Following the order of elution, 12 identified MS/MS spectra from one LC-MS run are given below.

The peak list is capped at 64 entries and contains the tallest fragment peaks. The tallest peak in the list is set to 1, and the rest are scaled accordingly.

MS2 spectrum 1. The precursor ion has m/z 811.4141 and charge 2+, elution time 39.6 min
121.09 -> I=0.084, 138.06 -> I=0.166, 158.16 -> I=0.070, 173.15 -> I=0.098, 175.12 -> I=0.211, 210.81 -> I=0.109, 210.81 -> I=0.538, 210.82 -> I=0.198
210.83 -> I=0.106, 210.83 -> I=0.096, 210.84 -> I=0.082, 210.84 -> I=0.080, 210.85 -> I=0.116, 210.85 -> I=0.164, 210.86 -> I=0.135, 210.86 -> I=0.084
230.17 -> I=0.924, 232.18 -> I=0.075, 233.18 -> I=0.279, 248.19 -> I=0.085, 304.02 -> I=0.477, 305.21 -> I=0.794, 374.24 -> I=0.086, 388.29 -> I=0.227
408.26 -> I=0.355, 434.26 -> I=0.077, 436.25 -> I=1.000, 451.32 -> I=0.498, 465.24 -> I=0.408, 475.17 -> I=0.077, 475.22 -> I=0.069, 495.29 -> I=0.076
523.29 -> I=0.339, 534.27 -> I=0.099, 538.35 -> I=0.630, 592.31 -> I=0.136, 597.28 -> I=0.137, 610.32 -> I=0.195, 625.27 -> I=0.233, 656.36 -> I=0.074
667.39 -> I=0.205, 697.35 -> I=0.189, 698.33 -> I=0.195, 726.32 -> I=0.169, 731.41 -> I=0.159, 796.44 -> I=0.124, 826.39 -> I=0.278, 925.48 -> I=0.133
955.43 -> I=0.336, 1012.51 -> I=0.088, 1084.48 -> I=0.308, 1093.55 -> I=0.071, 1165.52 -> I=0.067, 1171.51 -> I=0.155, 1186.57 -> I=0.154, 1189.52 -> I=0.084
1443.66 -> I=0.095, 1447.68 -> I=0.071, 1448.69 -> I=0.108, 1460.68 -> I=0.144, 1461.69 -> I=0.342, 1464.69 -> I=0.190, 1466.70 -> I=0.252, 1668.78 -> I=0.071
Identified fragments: tag ion 305.21 | a(1) 408.26 | b(1) 436.25 | y(1) 451.32 | int(SEEE) 475.17 | a(2) 495.29 | b(2) 523.29 | y(2) 538.35 | b(3)-H2O 592.31 | b(3) 610.32 | y(3) 667.39 | b(4) 697.35 | y(4) 796.44 | b(5) 826.39 | y(5) 925.48 | b(6) 955.43 | y(6) 1012.51 | b(7) 1084.48 | b(8) 1171.51 | y(8) 1186.57
Top candidate: [TMTpro]-MSSSEEESK[TMTpro]
Chance of being right: 99%

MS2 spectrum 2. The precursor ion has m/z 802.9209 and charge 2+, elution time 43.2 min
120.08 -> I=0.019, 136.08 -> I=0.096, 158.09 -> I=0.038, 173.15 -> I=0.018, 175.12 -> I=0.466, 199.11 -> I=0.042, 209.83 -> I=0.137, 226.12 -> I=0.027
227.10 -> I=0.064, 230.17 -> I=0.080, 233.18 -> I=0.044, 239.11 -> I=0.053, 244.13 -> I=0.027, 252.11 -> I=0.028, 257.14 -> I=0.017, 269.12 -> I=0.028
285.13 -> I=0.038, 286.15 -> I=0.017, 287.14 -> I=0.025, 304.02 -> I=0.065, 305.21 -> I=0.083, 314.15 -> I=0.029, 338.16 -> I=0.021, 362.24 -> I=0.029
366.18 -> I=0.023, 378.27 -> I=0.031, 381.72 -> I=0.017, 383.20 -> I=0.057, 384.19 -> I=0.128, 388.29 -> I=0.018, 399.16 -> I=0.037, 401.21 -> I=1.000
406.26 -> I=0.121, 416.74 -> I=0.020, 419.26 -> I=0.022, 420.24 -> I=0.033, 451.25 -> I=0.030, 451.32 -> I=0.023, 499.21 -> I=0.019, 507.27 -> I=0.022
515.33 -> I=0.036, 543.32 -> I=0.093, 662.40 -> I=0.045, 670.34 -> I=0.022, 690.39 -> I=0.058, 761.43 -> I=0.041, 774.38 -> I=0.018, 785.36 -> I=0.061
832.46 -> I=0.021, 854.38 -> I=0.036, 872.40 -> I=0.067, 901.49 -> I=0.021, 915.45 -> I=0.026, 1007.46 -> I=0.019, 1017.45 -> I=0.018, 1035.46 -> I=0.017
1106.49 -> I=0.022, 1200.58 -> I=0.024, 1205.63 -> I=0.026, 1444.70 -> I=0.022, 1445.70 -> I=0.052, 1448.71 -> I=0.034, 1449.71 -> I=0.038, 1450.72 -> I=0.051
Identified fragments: imm. F 120.08 | y(1)-NH3 158.09 | y(1) 175.12 | int(PE-CO) 199.11 | int(PE) 227.10 | int(HF-CO) 257.14 | int(HF) 285.13 | y(2)-H2O 286.15 | y(2)-NH3 287.14 | tag ion 305.21 | a(1) 378.27 | y(3)-H2O 383.20 | y(3)-NH3 384.19 | y(3) 401.21 | b(1) 406.26 | b(6)-H2O++ 451.25 | y(4)-NH3 499.21 | a(2) 515.33 | b(2) 543.32 | a(3) 662.40 | b(3) 690.39 | b(4) 761.43 | b(5) 832.46 | b(6)-H2O 901.49 | y(9) 915.45
Top candidate: [TMTpro]-THFAASVADPER
Chance of being right: 99%

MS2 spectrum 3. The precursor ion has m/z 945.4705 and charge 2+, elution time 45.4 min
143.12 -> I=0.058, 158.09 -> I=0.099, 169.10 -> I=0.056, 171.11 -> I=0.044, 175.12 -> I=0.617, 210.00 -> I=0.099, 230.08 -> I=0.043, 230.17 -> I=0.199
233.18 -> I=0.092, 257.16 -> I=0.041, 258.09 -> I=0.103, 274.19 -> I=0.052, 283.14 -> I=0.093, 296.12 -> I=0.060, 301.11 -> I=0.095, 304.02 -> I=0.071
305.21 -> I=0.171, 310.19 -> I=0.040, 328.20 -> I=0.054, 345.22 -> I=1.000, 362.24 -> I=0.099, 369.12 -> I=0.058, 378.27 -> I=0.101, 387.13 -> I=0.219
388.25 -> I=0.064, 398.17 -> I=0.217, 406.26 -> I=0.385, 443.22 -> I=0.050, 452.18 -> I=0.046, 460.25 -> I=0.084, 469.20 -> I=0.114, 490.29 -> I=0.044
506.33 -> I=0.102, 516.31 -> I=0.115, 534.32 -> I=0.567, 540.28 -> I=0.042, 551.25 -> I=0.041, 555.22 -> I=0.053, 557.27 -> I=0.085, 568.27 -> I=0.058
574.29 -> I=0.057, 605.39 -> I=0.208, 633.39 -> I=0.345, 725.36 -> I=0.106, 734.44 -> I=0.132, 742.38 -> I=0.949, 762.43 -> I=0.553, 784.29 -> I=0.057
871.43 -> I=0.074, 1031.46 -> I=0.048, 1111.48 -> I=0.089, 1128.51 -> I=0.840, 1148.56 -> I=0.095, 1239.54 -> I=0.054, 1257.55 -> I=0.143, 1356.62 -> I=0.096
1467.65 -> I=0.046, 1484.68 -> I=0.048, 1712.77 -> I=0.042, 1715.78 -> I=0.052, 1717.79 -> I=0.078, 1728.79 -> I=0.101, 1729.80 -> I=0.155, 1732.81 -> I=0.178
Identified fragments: int(AV-CO) 143.12 | y(1)-NH3 158.09 | int(PA) 169.10 | int(AV) 171.11 | y(1) 175.12 | int(ND) 230.08 | y(2)-NH3 257.16 | int(PC[Carbamidomethyl]) 258.09 | y(2) 274.19 | int(PAN) 283.14 | int(AND) 301.11 | tag ion 305.21 | y(3)-NH3 328.20 | y(3) 345.22 | int(EPC[Carbamidomethyl]-H2O) 369.12 | a(1) 378.27 | int(EPC[Carbamidomethyl]) 387.13 | int(PAND) 398.17 | b(1) 406.26 | y(4)-NH3 443.22 | y(4) 460.25 | int(PANDA) 469.20 | a(2) 506.33 | b(2)-H2O 516.31 | b(2) 534.32 | int(PC[Carbamidomethyl]EPA) 555.22 | y(5)-NH3 557.27 | int(PANDAV) 568.27 | y(5) 574.29 | a(3) 605.39 | b(3) 633.39 | y(7)-NH3 725.36 | a(4) 734.44 | y(7) 742.38 | b(4) 762.43 | y(8) 871.43 | y(9) 1031.46 | y(10)-NH3 1111.48 | y(10) 1128.51 | b(7) 1148.56 | y(11)-H2O 1239.54 | y(11) 1257.55 | y(12) 1356.62 | y(13)-NH3 1467.65 | y(13) 1484.68
Top candidate: [TMTpro]-TQVEPC[Carbamidomethyl]EPANDAVR
Chance of being right: 99%

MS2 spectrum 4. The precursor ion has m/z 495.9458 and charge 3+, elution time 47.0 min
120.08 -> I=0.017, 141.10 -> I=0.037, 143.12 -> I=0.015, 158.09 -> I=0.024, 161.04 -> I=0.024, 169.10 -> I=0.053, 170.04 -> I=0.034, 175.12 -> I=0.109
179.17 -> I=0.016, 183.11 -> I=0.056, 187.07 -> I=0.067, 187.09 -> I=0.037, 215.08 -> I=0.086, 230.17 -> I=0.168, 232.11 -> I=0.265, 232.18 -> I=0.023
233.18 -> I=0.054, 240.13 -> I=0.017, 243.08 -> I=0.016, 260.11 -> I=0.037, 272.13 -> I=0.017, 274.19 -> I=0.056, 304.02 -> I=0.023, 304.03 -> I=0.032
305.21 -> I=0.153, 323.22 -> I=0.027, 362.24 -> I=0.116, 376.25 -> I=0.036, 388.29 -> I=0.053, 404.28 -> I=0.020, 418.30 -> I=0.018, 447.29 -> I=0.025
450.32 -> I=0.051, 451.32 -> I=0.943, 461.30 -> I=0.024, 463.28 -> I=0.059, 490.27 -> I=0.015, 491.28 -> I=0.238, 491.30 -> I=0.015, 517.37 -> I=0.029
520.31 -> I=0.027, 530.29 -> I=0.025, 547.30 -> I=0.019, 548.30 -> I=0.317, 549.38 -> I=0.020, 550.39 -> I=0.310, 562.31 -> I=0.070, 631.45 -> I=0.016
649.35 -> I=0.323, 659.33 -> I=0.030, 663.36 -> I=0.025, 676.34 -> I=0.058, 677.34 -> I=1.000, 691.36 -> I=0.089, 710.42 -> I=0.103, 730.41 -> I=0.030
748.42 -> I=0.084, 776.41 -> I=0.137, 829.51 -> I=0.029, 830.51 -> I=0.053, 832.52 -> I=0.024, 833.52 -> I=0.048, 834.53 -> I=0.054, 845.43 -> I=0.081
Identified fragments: int(EG) 187.07 | int(VC[Carbamidomethyl]-CO) 232.11 | int(VC[Carbamidomethyl]) 260.11 | tag ion 305.21 | b(1) 362.24 | y(1) 451.32 | a(2) 463.28 | parent-NH3+++ 490.27 | b(2) 491.28 | a(3) 520.31 | b(3)-H2O 530.29 | b(3) 548.30 | y(2) 550.39 | a(4) 649.35 | b(4)-H2O 659.33 | b(4) 677.34 | y(3) 710.42 | a(5) 748.42 | b(5) 776.41
Top candidate: [TMTpro]-GEGEVC[Carbamidomethyl]VK[TMTpro]
Chance of being right: 99%

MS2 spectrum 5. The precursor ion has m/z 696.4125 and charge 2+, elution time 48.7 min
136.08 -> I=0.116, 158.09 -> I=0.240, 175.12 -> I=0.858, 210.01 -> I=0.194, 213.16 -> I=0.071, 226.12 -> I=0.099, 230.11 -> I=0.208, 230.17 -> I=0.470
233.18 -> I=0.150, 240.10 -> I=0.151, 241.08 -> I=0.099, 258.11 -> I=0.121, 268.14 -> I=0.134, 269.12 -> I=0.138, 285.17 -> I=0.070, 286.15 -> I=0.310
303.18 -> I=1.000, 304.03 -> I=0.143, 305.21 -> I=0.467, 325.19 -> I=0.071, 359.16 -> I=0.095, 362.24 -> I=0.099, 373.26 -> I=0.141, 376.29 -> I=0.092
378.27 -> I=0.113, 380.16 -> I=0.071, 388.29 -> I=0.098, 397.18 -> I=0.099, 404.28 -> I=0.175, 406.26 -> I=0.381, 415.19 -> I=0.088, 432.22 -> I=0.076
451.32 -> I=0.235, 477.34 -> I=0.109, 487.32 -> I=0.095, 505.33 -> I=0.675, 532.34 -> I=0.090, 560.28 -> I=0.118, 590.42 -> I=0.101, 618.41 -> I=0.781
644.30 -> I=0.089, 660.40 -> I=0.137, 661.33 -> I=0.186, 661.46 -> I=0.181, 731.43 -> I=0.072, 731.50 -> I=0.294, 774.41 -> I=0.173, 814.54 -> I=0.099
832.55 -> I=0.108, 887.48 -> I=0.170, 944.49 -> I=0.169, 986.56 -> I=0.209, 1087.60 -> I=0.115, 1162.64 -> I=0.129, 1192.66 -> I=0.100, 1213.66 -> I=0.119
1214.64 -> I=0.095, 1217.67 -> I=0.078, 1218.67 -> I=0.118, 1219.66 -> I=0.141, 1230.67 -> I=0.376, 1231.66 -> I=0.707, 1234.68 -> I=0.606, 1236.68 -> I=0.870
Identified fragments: y(1)-NH3 158.09 | y(1) 175.12 | int(VI) 213.16 | int(TQ) 230.11 | int(QE-H2O) 240.10 | int(QE) 258.11 | y(2)-H2O 285.17 | y(2)-NH3 286.15 | y(2) 303.18 | tag ion 305.21 | int(TQE) 359.16 | a(1) 378.27 | b(1) 406.26 | y(3)-NH3 415.19 | y(3) 432.22 | a(2) 477.34 | b(2)-H2O 487.32 | b(2) 505.33 | y(4) 560.28 | a(3) 590.42 | b(3) 618.41 | y(5)-NH3 644.30 | y(5) 661.33 | b(4) 731.50 | y(6) 774.41 | b(5)-H2O 814.54 | b(5) 832.55 | y(8) 986.56
Top candidate: [TMTpro]-TVIITQEQR
Chance of being right: 99%

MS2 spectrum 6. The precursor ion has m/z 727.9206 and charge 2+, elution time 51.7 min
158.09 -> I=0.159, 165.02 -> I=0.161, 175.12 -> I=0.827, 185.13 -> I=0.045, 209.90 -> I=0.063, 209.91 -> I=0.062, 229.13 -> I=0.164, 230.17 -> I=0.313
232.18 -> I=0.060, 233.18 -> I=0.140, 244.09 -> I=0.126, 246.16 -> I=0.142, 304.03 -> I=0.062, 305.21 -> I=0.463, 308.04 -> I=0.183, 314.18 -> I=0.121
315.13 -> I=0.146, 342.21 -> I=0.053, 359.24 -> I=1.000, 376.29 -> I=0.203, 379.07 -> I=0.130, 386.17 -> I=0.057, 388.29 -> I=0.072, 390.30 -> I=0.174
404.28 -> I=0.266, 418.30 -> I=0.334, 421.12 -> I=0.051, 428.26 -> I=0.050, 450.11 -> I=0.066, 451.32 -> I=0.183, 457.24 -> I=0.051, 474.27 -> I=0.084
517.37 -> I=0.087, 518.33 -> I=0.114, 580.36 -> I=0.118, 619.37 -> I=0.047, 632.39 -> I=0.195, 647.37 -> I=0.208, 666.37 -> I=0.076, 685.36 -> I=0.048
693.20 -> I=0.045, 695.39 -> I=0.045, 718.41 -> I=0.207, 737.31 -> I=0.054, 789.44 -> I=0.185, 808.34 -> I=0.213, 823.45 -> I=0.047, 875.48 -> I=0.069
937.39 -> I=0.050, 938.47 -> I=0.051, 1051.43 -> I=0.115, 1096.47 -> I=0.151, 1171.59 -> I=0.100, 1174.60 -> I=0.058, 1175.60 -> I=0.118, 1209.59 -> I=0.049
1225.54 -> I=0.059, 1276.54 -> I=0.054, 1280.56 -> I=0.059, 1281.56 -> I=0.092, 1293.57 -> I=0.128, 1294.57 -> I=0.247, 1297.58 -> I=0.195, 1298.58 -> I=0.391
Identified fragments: tag ion 305.21 | a(1) 390.30 | b(1) 418.30 | y(1) 451.32 | b(2) 517.37 | y(2) 580.36 | b(3) 632.39 | y(3) 695.39 | y(4) 823.45 | b(5) 875.48 | y(5) 938.47
Top candidate: [TMTpro]-LVDQDEK[TMTpro]
Chance of being right: 90%

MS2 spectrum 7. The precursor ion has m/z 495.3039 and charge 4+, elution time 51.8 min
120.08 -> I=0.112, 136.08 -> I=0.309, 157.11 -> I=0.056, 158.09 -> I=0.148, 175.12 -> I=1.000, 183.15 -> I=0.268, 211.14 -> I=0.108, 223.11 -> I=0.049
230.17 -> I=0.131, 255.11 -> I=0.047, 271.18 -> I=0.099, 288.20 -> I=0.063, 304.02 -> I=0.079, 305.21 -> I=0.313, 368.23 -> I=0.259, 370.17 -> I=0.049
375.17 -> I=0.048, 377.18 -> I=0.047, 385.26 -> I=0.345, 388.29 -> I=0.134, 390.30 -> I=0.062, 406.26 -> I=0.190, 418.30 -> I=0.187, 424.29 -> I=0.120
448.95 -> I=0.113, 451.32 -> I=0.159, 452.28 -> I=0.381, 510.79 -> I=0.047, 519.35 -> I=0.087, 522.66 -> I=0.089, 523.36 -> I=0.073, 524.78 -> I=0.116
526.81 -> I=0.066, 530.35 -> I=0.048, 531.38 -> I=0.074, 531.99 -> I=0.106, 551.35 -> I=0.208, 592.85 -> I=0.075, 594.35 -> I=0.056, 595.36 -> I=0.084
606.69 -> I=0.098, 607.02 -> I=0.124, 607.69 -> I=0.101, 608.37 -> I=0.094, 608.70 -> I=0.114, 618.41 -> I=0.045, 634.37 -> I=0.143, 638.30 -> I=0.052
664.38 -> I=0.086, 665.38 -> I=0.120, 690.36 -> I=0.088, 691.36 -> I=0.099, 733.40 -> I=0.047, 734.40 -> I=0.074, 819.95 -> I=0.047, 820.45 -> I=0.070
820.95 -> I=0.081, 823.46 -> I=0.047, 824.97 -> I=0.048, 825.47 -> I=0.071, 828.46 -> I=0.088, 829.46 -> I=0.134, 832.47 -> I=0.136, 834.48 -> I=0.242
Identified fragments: y(1)-H2O 157.11 | y(1)-NH3 158.09 | y(1) 175.12 | y(2)-NH3 271.18 | y(2) 288.20 | tag ion 305.21 | y(3)-NH3 368.23 | y(3) 385.26 | b(1) 406.26 | y(8)+++ 448.95 | b(2) 519.35 | b(6)++ 524.78 | y(6)++ 530.35 | b(8)+++ 531.99 | b(3) 634.37
Top candidate: [TMTpro]-TLDREELK[TMTpro]PIR
Chance of being right: 99%

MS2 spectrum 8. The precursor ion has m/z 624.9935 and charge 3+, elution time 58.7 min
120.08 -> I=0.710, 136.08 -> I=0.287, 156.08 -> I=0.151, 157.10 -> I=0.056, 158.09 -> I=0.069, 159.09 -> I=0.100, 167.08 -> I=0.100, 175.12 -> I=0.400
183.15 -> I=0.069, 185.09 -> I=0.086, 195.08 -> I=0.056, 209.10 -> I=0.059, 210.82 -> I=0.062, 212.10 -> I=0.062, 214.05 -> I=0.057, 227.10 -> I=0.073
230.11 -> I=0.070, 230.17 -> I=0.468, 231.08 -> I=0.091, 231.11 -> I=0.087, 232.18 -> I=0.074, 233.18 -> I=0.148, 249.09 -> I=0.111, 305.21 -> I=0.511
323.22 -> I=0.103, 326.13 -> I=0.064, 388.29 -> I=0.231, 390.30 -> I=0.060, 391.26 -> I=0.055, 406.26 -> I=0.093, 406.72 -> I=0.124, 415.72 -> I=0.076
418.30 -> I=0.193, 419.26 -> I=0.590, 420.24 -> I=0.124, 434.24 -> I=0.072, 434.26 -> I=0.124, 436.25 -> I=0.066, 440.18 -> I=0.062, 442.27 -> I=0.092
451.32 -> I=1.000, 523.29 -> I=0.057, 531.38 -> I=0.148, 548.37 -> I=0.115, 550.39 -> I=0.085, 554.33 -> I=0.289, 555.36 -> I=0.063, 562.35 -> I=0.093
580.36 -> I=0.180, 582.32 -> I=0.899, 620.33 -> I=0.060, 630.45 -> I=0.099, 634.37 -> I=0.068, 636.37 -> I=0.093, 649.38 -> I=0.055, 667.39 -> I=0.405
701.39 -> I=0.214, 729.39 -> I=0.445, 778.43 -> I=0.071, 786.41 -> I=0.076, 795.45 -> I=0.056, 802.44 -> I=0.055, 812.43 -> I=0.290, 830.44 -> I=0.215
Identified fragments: imm. F 120.08 | imm. Y 136.08 | int(TQ-H2O) 212.10 | int(TQ) 230.11 | int(TM[Oxidation]-H2O) 231.08 | int(TM[Oxidation]) 249.09 | tag ion 305.21 | a(1) 391.26 | b(1) 419.26 | y(1) 451.32 | a(2) 554.33 | y(2)-H2O 562.35 | y(2) 580.36 | b(2) 582.32 | y(3)-H2O 649.38 | y(3) 667.39 | a(3) 701.39 | b(3) 729.39 | y(4)-NH3 778.43 | y(4) 795.45 | a(4) 802.44 | b(4)-H2O 812.43 | b(4) 830.44
Top candidate: [TMTpro]-NYFTM[Oxidation]TQSEK[TMTpro]
Chance of being right: 99%

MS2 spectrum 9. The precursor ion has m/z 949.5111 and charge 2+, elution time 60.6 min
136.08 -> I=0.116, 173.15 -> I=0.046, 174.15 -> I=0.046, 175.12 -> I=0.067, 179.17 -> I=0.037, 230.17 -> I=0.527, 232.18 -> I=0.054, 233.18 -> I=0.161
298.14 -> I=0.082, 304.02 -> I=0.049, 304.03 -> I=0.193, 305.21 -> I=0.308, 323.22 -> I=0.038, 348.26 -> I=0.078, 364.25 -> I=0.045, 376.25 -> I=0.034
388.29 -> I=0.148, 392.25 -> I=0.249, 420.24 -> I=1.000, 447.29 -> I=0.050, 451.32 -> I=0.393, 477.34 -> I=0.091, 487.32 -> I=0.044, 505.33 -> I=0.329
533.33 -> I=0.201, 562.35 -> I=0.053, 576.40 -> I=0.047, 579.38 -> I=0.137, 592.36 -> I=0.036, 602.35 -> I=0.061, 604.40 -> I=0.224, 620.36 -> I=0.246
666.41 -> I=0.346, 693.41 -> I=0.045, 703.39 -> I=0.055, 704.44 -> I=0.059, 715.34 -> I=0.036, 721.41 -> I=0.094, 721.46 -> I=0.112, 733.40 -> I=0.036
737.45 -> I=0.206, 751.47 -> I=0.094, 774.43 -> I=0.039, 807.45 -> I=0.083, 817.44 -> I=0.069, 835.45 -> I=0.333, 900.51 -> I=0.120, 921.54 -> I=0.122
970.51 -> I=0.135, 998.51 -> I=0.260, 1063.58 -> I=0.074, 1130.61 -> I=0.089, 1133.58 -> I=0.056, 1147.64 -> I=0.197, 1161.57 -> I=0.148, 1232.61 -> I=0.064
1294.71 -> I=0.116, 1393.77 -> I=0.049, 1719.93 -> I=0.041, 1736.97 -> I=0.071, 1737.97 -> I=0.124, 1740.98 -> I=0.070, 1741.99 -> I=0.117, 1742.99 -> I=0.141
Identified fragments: imm. Y 136.08 | tag ion 305.21 | a(1) 392.25 | b(1) 420.24 | y(1) 451.32 | a(2) 505.33 | b(2) 533.33 | y(2)-NH3 562.35 | y(2) 579.38 | a(3) 592.36 | b(3)-H2O 602.35 | b(3) 620.36 | y(3) 666.41 | a(4) 693.41 | b(4)-H2O 703.39 | b(4) 721.41 | y(4) 737.45 | a(5) 807.45 | b(5)-H2O 817.44 | b(5) 835.45 | y(5) 900.51 | a(6) 970.51 | b(6) 998.51 | y(6) 1063.58 | a(7) 1133.58 | b(7) 1161.57 | b(8) 1232.61
Top candidate: [TMTpro]-DISTNYYASQK[TMTpro]
Chance of being right: 99%

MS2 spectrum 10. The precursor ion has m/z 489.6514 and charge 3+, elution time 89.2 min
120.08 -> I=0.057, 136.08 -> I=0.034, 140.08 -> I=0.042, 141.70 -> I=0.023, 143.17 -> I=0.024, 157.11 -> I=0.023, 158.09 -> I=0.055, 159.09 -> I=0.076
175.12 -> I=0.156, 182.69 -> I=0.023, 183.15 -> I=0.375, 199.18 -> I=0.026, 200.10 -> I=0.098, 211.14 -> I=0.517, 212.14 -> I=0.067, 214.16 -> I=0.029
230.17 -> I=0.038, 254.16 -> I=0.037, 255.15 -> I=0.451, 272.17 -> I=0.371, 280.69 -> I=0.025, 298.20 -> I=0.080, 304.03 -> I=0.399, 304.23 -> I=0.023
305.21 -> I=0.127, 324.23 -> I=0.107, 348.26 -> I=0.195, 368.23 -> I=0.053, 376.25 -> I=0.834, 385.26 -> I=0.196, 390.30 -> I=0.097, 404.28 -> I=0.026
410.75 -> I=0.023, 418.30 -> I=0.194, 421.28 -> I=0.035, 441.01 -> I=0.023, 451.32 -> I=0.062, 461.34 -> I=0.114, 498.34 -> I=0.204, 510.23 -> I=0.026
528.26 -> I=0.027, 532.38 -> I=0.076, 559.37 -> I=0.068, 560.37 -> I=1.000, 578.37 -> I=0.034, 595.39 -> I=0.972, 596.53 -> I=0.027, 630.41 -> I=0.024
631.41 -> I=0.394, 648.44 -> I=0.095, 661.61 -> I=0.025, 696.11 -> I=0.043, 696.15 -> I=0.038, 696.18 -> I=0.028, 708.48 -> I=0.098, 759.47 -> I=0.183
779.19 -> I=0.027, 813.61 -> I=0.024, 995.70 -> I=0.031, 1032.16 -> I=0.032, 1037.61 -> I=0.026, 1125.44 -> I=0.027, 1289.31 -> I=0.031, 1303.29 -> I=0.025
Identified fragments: y(1)-H2O 157.11 | y(1)-NH3 158.09 | y(1) 175.12 | int(LP-CO) 183.15 | int(AQ) 200.10 | int(LP) 211.14 | y(2)-H2O 254.16 | y(2)-NH3 255.15 | y(2) 272.17 | y(5)++ 298.20 | tag ion 305.21 | int(LPL) 324.23 | a(1) 348.26 | y(3)-NH3 368.23 | b(1) 376.25 | y(3) 385.26 | int(PLIP) 421.28 | a(2) 461.34 | y(4) 498.34 | a(3) 532.38 | b(3) 560.37 | y(5)-NH3 578.37 | y(5) 595.39 | b(4) 631.41 | y(6) 708.48 | b(5) 759.47
Top candidate: [TMTpro]-ALAAQLPLIPR
Chance of being right: 99%

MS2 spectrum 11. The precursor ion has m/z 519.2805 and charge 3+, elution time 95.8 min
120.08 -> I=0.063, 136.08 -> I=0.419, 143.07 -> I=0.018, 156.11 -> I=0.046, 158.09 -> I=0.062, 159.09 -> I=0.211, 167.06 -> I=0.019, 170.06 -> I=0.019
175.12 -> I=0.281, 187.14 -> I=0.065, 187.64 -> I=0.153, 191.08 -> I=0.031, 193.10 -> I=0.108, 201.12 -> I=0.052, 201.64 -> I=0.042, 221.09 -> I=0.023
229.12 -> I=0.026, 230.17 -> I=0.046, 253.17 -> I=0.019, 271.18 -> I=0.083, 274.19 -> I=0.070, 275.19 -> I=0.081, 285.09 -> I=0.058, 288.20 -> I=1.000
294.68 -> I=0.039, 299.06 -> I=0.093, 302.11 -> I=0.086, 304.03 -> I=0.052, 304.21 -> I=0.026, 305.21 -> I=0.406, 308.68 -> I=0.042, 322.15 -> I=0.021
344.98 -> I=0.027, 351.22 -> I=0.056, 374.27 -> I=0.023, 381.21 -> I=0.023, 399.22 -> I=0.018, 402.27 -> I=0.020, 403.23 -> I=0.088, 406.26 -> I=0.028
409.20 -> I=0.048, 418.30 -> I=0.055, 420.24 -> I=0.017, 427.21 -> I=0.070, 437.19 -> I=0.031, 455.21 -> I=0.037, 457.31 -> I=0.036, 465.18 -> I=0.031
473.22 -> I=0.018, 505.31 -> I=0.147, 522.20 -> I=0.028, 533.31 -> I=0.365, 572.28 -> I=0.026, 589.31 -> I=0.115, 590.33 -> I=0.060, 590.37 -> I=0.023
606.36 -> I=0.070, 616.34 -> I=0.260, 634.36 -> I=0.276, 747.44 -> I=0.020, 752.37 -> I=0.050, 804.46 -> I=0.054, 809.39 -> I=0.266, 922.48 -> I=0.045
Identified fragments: imm. Y 136.08 | y(1)-NH3 158.09 | imm. W 159.09 | y(1) 175.12 | int(GY-CO) 193.10 | int(DI-CO) 201.12 | int(GY) 221.09 | int(DI) 229.12 | y(2)-NH3 271.18 | y(2) 288.20 | int(WD) 302.11 | tag ion 305.21 | a(1) 374.27 | b(1) 402.27 | y(3) 403.23 | int(YWD) 465.18 | a(2) 505.31 | int(GYWD) 522.20 | b(2) 533.31 | y(4)-NH3 572.28 | y(4) 589.31 | a(3) 606.36 | b(3)-H2O 616.34 | b(3) 634.36 | b(4) 747.44 | y(5) 752.37 | b(5) 804.46 | y(6) 809.39 | y(7) 922.48
Top candidate: [TMTpro]-PMTLGYWDIR
Chance of being right: 99%

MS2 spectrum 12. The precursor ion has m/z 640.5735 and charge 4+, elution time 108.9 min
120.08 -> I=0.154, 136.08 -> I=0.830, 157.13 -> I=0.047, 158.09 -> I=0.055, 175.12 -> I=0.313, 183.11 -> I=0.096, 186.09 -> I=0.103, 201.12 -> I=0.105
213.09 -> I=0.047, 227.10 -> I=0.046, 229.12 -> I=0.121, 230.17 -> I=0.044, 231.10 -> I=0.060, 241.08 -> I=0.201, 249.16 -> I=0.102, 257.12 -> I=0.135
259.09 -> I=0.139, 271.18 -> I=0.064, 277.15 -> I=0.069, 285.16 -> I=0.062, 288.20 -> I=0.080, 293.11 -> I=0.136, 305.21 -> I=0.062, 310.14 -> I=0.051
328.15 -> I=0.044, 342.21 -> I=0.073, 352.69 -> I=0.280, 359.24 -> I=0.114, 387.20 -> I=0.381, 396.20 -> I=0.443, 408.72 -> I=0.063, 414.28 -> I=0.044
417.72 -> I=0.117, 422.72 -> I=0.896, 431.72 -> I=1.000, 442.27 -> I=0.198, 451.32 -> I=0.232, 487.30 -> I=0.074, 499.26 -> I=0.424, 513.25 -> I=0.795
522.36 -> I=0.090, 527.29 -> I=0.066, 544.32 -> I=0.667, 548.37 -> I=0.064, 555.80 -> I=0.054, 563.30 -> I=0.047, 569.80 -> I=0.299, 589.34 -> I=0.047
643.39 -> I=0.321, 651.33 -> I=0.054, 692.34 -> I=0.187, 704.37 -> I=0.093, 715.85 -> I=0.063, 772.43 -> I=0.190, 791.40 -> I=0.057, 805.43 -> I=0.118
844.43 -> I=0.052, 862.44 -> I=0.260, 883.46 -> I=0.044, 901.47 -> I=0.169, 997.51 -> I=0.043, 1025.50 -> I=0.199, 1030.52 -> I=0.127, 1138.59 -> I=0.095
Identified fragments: imm. F 120.08 | imm. Y 136.08 | y(1)-NH3 158.09 | y(1) 175.12 | int(GQ) 186.09 | int(EV-CO) 201.12 | int(EV) 229.12 | int(EE-CO) 231.10 | int(EE-H2O) 241.08 | int(YL-CO) 249.16 | int(GQA) 257.12 | int(EE) 259.09 | y(2)-NH3 271.18 | int(YL) 277.15 | int(VGQ) 285.16 | y(2) 288.20 | int(YE) 293.11 | tag ion 305.21 | y(3)-NH3 342.21 | b(3)++ 352.69 | y(3) 359.24 | b(4)-H2O++ 387.20 | b(4)++ 396.20 | a(1) 414.28 | b(5)-H2O++ 422.72 | b(5)++ 431.72 | b(1) 442.27 | y(4) 487.30 | b(6)++ 513.25 | y(5)-NH3 527.29 | y(5) 544.32 | b(7)++ 569.80 | b(2) 589.34 | y(6) 643.39 | b(8)++ 651.33 | b(3) 704.37 | b(9)++ 715.85 | y(7) 772.43 | b(4) 791.40 | b(5)-H2O 844.43 | b(5) 862.44 | y(8)-H2O 883.46 | y(8) 901.47 | a(6) 997.51 | b(6) 1025.50 | y(9) 1030.52 | b(7) 1138.59
Top candidate: [TMTpro]-HFDSAYLYEVEEEVGQAIR
Chance of being right: 99%

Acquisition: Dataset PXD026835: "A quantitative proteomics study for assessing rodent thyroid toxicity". Source species: Rattus norvegicus. Conditions of this sample: strain: Wistar (RjHan:WI), male; material: liver; fraction: 2. Proteins were cut into peptides with trypsin. Spectra were acquired by HCD fragmentation; the instrument was Q Exactive HF.